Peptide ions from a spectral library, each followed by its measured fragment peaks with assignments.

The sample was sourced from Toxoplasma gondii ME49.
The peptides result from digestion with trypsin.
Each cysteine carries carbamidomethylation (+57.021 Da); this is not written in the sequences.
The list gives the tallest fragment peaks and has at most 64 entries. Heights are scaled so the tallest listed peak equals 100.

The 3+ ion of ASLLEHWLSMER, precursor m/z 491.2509
(159.077, 60) <b2>
(173.129, 29) <int(SL-CO)>
(201.124, 12) <int(SL)>
(227.175, 14) <int(LL)>
(254.150, 21) <b3-H2O>
(272.175, 12)
(286.134, 16)
(341.102, 10)
(378.564, 9)
(380.193, 19) <int(LEH)>
(381.787, 12)
(393.214, 10)
(405.218, 19)
(405.792, 10)
(410.387, 13)
(417.129, 14)
(421.479, 12)
(423.318, 11)
(434.766, 13)
(440.314, 9)
(440.339, 11)
(441.282, 14)
(443.292, 10)
(464.031, 11)
(467.822, 27)
(472.390, 12)
(473.279, 13)
(477.277, 20)
(478.228, 10)
(479.732, 37) <y7++>
(479.792, 11)
(482.254, 15)
(493.276, 13) <int(LLEH)>
(522.234, 54) <y4>
(531.292, 15)
(535.247, 41) <y8-H2O++>
(536.318, 10)
(544.252, 37) <y8++>
(549.291, 12)
(554.168, 20)
(556.800, 18)
(583.275, 10)
(595.146, 9)
(600.797, 41) <y9++>
(613.367, 10)
(627.329, 12)
(631.811, 12)
(635.318, 65) <y5>
(644.393, 19)
(657.337, 100) <y10++>
(662.861, 9)
(682.369, 9)
(691.847, 35) <y11-H2O++>
(700.852, 16) <y11++>
(706.346, 26)
(712.896, 10)
(716.335, 12)
(738.120, 14)
(792.442, 10)
(821.399, 37) <y6>
(879.473, 14)
(958.457, 34) <y7>
(1087.497, 11) <y8>
(1200.578, 14) <y9>
Confidence: 99%

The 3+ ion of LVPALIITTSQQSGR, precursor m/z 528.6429
(157.128, 38)
(159.085, 28)
(169.100, 25)
(175.119, 29) <y1>
(185.152, 100)
(186.131, 16)
(199.157, 17)
(213.156, 41)
(279.143, 20) <y5-H2O++>
(282.181, 67) <int(PAL)>
(288.177, 21)
(319.172, 20) <y3>
(346.720, 15)
(367.260, 22)
(385.247, 15)
(395.262, 60)
(401.266, 14)
(436.234, 17)
(440.264, 17)
(445.917, 30)
(447.219, 66)
(456.746, 14)
(462.719, 14)
(471.786, 15)
(474.732, 27)
(477.236, 25)
(479.728, 30)
(484.270, 19)
(487.596, 16)
(492.801, 19)
(500.311, 16)
(507.275, 31)
(508.318, 46)
(510.375, 17)
(510.775, 35)
(519.607, 38)
(522.249, 14)
(546.785, 21)
(558.342, 23)
(575.292, 36) <y5>
(591.382, 20)
(600.375, 22)
(601.341, 18)
(607.406, 24)
(609.395, 20) <int(PALIIT)>
(611.355, 13)
(617.328, 19)
(645.330, 13)
(654.383, 24)
(655.340, 21)
(662.322, 63) <y6>
(686.391, 49) <y13++>
(687.417, 30)
(704.399, 14)
(757.445, 13)
(758.445, 20)
(759.448, 22)
(763.370, 33) <y7>
(797.431, 15)
(841.421, 14)
(864.414, 87) <y8>
(871.542, 32)
(977.502, 55) <y9>
(1090.586, 24) <y10>
Confidence: 99%

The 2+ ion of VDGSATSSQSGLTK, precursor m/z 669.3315
(187.108, 17) <a2>
(198.087, 14)
(215.103, 55) <b2>
(272.125, 14) <b3>
(313.115, 33)
(326.804, 17)
(331.125, 20) <int(DGSA)>
(341.145, 16) <b4-H2O>
(357.137, 15)
(370.208, 21)
(384.705, 14)
(396.686, 15)
(411.879, 18)
(481.251, 16) <y10-H2O++>
(484.204, 15)
(489.051, 14)
(491.831, 18)
(505.298, 18) <y5>
(509.204, 18)
(518.025, 23)
(518.882, 17)
(524.766, 14) <y11-H2O++>
(533.856, 36)
(541.286, 21)
(575.292, 16)
(591.132, 20)
(596.035, 15)
(598.766, 14)
(605.328, 21)
(610.791, 16) <y13-H2O++>
(615.171, 43)
(619.797, 15) <y13++>
(624.581, 14)
(626.682, 18)
(633.326, 19)
(637.313, 24)
(651.281, 29)
(651.336, 69)
(654.586, 14)
(655.429, 14)
(660.261, 37)
(660.324, 100) <parent-H2O++>
(660.582, 21)
(663.656, 54)
(699.237, 17)
(700.269, 25)
(712.689, 17)
(720.389, 47) <y7>
(725.282, 14)
(748.853, 28)
(756.624, 15)
(773.047, 17)
(783.065, 48)
(784.474, 19)
(788.899, 15)
(807.421, 73) <y8>
(823.352, 36)
(839.433, 15)
(908.468, 96) <y9>
(979.505, 55) <y10>
(1081.569, 15)
(1105.549, 23) <y12-H2O>
(1123.566, 55) <y12>
(1238.589, 49) <y13>
Confidence: 99%

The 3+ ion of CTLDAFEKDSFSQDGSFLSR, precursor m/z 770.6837
(171.078, 28)
(175.119, 9) <y1>
(187.119, 9)
(189.072, 11)
(199.115, 10)
(215.104, 32)
(216.097, 11) <int(SQ)>
(234.091, 37) <a2>
(242.181, 18)
(244.080, 29)
(262.098, 65)
(288.191, 9)
(300.165, 8)
(328.186, 14)
(357.159, 31) <b3-H2O>
(375.198, 21)
(446.230, 8)
(490.202, 26) <b4>
(516.289, 8)
(522.304, 13) <y4>
(583.842, 8)
(584.271, 10)
(606.824, 23)
(607.317, 16)
(609.323, 18)
(648.659, 8)
(652.337, 9)
(662.506, 10)
(663.859, 8)
(666.355, 72) <y6>
(678.356, 9)
(728.866, 9)
(737.359, 30) <y13++>
(743.327, 10)
(764.369, 14)
(764.695, 37)
(765.059, 11)
(765.777, 9)
(781.384, 69) <y7>
(785.332, 10)
(801.873, 26) <y14++>
(875.407, 39) <y15++>
(888.422, 22)
(892.411, 14) <y8-NH3>
(909.441, 44) <y8>
(910.924, 35) <y16++>
(959.431, 14) <y17-H2O++>
(963.477, 11)
(968.440, 54) <y17++>
(972.484, 23)
(996.477, 52) <y9>
(1015.981, 11) <y18-H2O++>
(1020.989, 9)
(1024.982, 70) <y18++>
(1071.516, 14)
(1075.504, 20) <y19++>
(1080.494, 12)
(1084.543, 100)
(1107.033, 15)
(1143.543, 16) <y10>
(1167.527, 13)
(1230.574, 17) <y11>
(1345.603, 24) <y12>
(1473.696, 9) <y13>
Confidence: 99%

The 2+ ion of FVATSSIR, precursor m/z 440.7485
(147.113, 2)
(155.081, 2)
(159.100, 3)
(169.093, 4)
(171.099, 2)
(173.109, 3)
(175.108, 8)
(178.087, 3)
(185.154, 6)
(213.129, 4)
(219.149, 60) <a2>
(220.118, 2)
(226.106, 2)
(240.134, 2)
(247.144, 24) <b2>
(251.098, 2)
(278.166, 4)
(308.687, 2)
(318.169, 4)
(329.175, 2)
(361.208, 3)
(370.208, 4)
(375.211, 2)
(375.673, 2)
(384.203, 2)
(386.167, 2)
(389.670, 2)
(399.287, 2)
(404.816, 7)
(405.230, 2)
(408.605, 2)
(412.220, 3)
(421.291, 3)
(422.830, 13)
(425.772, 2)
(431.769, 8)
(432.235, 3) <parent-NH3++>
(435.244, 2)
(445.194, 3)
(458.268, 3)
(458.816, 3)
(462.267, 8) <y4>
(470.764, 2)
(476.246, 3)
(497.240, 3)
(516.306, 2)
(538.279, 2)
(546.799, 2)
(547.297, 4)
(551.250, 2)
(554.804, 9)
(555.324, 5)
(557.267, 2)
(563.315, 23) <y5>
(580.304, 2)
(582.316, 2)
(607.322, 2)
(616.345, 6) <y6-H2O>
(617.328, 3) <y6-NH3>
(619.302, 2)
(634.353, 100) <y6>
(657.300, 2)
(726.392, 3)
(733.413, 9) <y7>
Confidence: 99%

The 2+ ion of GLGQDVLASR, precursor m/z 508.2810
(159.081, 12)
(161.092, 33)
(167.086, 10)
(169.088, 9)
(171.107, 29)
(175.115, 24)
(185.147, 23)
(186.115, 23)
(187.124, 18)
(189.088, 20)
(195.088, 9)
(213.140, 10)
(228.143, 10)
(232.126, 10)
(262.151, 16) <y2>
(284.153, 10)
(301.114, 9) <int(GQD)>
(333.185, 28) <y3>
(377.183, 9)
(402.243, 11)
(414.713, 15) <y8-NH3++>
(436.216, 12)
(446.273, 48) <y4>
(457.161, 10)
(460.055, 9)
(461.466, 11)
(462.226, 11)
(472.257, 10)
(480.269, 9)
(481.286, 12)
(490.248, 25)
(490.761, 9)
(491.267, 11)
(499.275, 20) <parent-H2O++>
(503.520, 8)
(524.610, 19)
(531.921, 16)
(532.279, 9)
(535.268, 9)
(543.617, 26)
(543.950, 21)
(545.328, 23)
(546.313, 9)
(565.331, 17)
(570.662, 8)
(576.641, 34)
(576.973, 25)
(608.316, 11)
(614.334, 27)
(614.668, 21)
(615.003, 13)
(648.352, 9)
(651.344, 9)
(660.370, 75) <y6>
(682.385, 8)
(717.881, 21)
(718.384, 22)
(726.890, 9)
(762.402, 18)
(814.421, 13)
(814.921, 33)
(815.406, 15)
(845.448, 100) <y8>
(864.453, 10)
Confidence: 99%